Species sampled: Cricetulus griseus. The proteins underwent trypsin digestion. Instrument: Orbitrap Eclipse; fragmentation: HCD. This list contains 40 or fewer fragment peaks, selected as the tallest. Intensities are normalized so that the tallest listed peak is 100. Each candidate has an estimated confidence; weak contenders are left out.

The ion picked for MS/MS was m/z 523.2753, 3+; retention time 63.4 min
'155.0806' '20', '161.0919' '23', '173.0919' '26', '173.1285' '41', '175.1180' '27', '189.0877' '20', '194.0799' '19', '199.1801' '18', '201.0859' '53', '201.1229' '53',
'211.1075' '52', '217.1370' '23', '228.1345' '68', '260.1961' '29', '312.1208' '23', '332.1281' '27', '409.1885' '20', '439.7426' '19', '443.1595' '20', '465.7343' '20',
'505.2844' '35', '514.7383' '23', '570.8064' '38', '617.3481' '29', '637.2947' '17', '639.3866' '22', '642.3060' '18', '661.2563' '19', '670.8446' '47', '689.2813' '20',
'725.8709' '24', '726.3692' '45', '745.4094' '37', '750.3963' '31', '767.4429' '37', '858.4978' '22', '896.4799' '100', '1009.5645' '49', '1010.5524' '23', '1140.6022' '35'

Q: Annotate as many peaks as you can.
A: [(173.0919, "internal-AE-CO"), (201.0859, "internal-AE"), (211.1075, "b2-NH3"), (228.1345, "b2"), (260.1961, "y2"), (332.1281, "internal-AEM"), (439.7426, "y7-H2O 2+"), (505.2844, "y8 2+"), (570.8064, "y9 2+"), (639.3866, "y5"), (670.8446, "y11 2+"), (725.8709, "y12-H2O 2+"), (726.3692, "y12-NH3 2+"), (767.4429, "y6"), (896.4799, "y7"), (1009.5645, "y8"), (1140.6022, "y9")]

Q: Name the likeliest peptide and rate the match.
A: VQAEMLEQEHLIK
Est. probability: 99%